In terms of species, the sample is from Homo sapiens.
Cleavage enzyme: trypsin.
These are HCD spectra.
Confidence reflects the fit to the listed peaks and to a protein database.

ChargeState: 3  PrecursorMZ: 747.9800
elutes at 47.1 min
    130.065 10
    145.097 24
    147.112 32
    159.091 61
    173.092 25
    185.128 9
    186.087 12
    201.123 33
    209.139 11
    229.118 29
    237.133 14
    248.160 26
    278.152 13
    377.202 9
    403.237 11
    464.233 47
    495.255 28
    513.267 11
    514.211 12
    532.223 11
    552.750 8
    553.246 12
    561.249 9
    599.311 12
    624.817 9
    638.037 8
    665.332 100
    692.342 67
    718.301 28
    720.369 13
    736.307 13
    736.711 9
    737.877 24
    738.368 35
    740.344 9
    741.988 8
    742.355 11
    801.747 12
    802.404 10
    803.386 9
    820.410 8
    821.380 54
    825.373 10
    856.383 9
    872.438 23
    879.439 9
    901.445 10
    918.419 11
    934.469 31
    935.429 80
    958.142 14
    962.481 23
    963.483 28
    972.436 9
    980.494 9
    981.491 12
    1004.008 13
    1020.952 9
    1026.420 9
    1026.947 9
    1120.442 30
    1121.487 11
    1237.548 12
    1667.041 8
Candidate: TATEEWGTEDWNEDLSETK with an M+1 precursor
Certainty: 70%
Alternative assignments: TATEEWGTEDWN(deam)EDLSETK (15%)
Organism: Homo sapiens
Matched peaks under the best match:
y1 147.112
y2 248.160
y3 377.202
y4 464.233
y6 692.342
y7 821.380
y8 935.429
b2 173.092
b5 532.223
b6 718.301
b10 1120.442
y17-NH3^2+ 1026.420
b5-H2O 514.211
a2 145.097
LS internal 201.123
DL internal 229.118
Imm-W 159.091